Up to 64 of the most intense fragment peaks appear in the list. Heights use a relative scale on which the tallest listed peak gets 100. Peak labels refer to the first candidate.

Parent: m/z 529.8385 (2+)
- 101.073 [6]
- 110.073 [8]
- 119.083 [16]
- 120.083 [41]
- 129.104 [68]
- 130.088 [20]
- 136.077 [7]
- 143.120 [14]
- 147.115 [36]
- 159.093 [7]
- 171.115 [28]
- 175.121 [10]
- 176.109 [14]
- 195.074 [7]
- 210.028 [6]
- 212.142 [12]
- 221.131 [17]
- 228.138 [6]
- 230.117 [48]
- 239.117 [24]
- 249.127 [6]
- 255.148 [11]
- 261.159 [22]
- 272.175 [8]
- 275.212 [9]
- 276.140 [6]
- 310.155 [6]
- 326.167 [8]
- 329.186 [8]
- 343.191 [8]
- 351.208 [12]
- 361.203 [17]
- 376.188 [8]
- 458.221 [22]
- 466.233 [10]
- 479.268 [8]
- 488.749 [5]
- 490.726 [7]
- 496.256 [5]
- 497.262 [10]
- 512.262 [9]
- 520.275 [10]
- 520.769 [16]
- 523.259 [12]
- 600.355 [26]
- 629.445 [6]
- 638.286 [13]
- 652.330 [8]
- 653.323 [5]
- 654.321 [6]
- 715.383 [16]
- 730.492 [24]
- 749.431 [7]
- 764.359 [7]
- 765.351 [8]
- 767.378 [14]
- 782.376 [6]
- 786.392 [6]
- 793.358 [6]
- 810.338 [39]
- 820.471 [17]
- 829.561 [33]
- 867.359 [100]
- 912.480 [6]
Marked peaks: {"147.115": "y1+ +K", "275.212": "y2+ +K", "629.445": "y6+", "730.492": "y7+ +T", "829.561": "y8+ +V", "230.117": "b2+ +TQ", "329.186": "b3+ +V", "129.104": "y1-H2O+", "130.088": "y1-NH3+", "101.073": "Q immonium"}
Top candidate: TQVTAALVKK 0.99
Modified residues: none
Formula: C47H87N13O14
Monoisotopic mass: 1057.6495 Da
Bond coverage: 5 of 9
Taxon: Carnobacterium maltaromaticum
Stretches of unproven order: T1-Q2, A5-V8

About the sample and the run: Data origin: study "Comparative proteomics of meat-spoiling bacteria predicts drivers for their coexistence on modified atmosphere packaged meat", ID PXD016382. Sample conditions: material: bacterial cells; medium: meat simulation medium; time: exponential growth phase. Protein digestion was performed with trypsin. Instrument: Q Exactive HF-X (fragmentation by HCD).